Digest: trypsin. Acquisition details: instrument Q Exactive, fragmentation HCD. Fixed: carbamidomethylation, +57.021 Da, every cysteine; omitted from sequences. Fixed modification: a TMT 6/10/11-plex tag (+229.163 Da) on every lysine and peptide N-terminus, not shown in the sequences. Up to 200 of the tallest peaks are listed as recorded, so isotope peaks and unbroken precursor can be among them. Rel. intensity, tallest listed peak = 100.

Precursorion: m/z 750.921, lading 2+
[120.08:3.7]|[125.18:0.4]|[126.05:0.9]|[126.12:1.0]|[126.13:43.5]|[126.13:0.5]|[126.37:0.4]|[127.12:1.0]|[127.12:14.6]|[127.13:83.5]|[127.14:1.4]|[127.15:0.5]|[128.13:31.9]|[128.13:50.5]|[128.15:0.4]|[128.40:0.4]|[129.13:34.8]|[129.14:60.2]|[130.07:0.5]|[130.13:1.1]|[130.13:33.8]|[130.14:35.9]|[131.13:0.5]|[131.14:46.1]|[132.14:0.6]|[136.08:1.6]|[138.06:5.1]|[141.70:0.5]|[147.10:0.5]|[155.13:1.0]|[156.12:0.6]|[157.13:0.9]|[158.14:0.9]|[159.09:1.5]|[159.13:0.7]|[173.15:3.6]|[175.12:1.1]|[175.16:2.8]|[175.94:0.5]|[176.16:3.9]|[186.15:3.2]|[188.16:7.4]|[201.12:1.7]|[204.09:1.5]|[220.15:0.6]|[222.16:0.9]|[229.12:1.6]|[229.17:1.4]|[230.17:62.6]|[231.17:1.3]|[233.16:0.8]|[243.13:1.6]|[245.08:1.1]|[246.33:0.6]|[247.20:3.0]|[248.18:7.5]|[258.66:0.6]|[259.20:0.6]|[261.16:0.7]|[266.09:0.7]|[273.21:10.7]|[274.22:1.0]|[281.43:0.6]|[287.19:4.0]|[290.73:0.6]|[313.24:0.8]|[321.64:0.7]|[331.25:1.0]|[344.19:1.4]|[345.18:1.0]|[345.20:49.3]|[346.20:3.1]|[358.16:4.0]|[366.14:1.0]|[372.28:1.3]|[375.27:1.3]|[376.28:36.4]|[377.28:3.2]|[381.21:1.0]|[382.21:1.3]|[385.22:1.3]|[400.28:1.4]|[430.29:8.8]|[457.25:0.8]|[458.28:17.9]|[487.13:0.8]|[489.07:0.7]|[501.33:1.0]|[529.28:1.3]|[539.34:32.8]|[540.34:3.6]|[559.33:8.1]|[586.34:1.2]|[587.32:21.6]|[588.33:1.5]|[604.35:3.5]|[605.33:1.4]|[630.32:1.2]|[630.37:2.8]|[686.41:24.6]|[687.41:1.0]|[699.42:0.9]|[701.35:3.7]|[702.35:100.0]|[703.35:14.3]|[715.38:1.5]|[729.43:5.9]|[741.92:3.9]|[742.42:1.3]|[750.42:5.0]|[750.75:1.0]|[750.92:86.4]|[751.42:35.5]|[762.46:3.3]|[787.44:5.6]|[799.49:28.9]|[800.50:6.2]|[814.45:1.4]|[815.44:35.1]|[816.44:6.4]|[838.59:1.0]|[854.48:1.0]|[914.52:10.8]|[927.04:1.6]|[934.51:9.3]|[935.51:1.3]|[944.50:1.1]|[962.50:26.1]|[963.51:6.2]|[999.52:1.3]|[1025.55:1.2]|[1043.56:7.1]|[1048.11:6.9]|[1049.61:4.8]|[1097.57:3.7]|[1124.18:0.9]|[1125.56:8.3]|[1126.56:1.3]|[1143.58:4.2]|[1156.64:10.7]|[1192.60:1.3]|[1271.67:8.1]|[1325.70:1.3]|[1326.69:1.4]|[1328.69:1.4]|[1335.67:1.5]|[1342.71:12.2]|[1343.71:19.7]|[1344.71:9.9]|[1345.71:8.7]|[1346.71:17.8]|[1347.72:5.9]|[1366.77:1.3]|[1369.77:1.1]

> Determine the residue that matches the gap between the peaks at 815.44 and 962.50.
A difference of 147.06 is observed; it matches phenylalanine (F), residue mass 147.07.

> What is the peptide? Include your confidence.
DLEDLFYK
Chance of being right: 0.99
Other possibilities: n/a

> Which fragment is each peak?
120.08 immonium F, 126.12 reporter, 126.13 reporter, 126.13 reporter, 127.12 reporter, 127.12 reporter, 127.13 reporter, 127.14 reporter, 128.13 reporter, 128.13 reporter, 129.13 reporter, 129.14 reporter, 130.13 reporter, 130.13 reporter, 130.14 reporter, 131.13 reporter, 131.14 reporter, 132.14 reporter isotope, 136.08 immonium Y, 201.12 DL-CO internal, 229.12 DL internal, 230.17 tag ion, 231.17 tag ion isotope, 233.16 LF-CO internal, 243.13 LE internal, 245.08 ED internal, 261.16 LF internal, 345.20 b1+, 346.20 b1+ isotope, 358.16 LED internal, 376.28 y1+, 377.28 y1+ isotope, 430.29 a2+, 458.28 b2+, 539.34 y2+, 540.34 y2+ isotope, 559.33 a3+, 587.32 b3+, 588.33 b3+ isotope, 686.41 y3+, 687.41 y3+ isotope, 702.35 b4+, 703.35 b4+ isotope, 741.92 p-H2O++, 742.42 p-H2O++ isotope, 750.92 p++, 751.42 p++ isotope, 787.44 a5+, 799.49 y4+, 800.50 y4+ isotope, 815.44 b5+, 816.44 b5+ isotope, 914.52 y5+, 934.51 a6+, 935.51 a6+ isotope, 944.50 b6-H2O+, 962.50 b6+, 963.51 b6+ isotope, 1025.55 y6-H2O+, 1043.56 y6+, 1097.57 a7+, 1125.56 b7+, 1126.56 b7+ isotope, 1156.64 y7+

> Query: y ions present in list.
y1, y2, y3, y4, y5, y6 and y7.

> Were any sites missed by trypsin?
None were missed.

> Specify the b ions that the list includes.
b1, b2, b3, b4, b5, b6 and b7.